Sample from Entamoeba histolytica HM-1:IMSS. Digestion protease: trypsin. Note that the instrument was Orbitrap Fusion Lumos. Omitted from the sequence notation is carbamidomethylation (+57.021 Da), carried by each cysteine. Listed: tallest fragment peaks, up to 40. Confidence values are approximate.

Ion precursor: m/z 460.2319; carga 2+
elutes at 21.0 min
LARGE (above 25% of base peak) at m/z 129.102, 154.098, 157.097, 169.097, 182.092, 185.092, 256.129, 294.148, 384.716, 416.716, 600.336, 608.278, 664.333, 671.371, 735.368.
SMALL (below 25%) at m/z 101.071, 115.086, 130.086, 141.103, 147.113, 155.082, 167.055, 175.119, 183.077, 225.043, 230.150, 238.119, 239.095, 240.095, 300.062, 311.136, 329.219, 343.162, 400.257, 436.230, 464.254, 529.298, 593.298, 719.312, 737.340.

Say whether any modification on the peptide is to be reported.
Yes. To report: oxidation on M8.

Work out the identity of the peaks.
* 157.097 = a(2)
* 735.368 = y(7)
* 185.092 = b(2)
* 664.333 = y(6)
* 416.716 = y(8)++
* 671.371 = y(7)-CH4SO
* 294.148 = y(2)
* 256.129 = b(3)
* 600.336 = y(6)-CH4SO
* 129.102 = y(1)-H2O
* 384.716 = y(8)-CH4SO++
* 169.097 = int(PA)
* 141.103 = int(PA-CO)
* 464.254 = y(4)
* 147.113 = y(1)
* 593.298 = y(5)
* 238.119 = b(3)-H2O
* 130.086 = y(1)-NH3
* 529.298 = y(5)-CH4SO
* 230.150 = y(2)-CH4SO
* 343.162 = int(AAEA)
* 400.257 = y(4)-CH4SO
* 329.219 = y(3)-CH4SO

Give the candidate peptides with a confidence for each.
SPAAEAVM[Oxidation]K
Reliability: 99%